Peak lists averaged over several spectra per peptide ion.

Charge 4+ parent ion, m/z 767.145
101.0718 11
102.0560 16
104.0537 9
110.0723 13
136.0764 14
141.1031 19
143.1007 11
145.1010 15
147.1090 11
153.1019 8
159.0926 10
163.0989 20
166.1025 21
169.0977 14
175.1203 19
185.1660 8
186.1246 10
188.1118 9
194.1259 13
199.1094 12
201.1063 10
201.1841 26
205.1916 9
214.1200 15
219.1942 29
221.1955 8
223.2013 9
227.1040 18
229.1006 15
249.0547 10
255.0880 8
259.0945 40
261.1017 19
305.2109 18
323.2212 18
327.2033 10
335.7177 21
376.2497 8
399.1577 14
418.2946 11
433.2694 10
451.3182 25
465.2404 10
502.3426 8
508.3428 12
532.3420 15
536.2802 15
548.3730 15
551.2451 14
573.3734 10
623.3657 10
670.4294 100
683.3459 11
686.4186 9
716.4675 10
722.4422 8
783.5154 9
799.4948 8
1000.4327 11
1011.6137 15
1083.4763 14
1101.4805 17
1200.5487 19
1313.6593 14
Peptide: [iTRAQ8plex]-C[Carbamidomethyl]AFSDDTVIVNVQGDEPMIPATIIR (near certain, 99%)
Species: Escherichia coli
Ion assignments: 101.0718 [imm. Q], 102.0560 [imm. E], 104.0537 [imm. M], 175.1203 [y1], 305.2109 [cleaved tag], 327.2033 [y6-17(2+)], 335.7177 [y6(2+)], 399.1577 [internal-GDEP], 465.2404 [b1], 502.3426 [y4], 536.2802 [b2], 573.3734 [y5], 670.4294 [y6], 683.3459 [b3], 783.5154 [y7], 1000.4327 [b6], 1011.6137 [y9], 1083.4763 [b7-18], 1101.4805 [b7], 1200.5487 [b8], 1313.6593 [b9]

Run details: The sample is from Escherichia coli. Tandem mass spectra were obtained by HCD.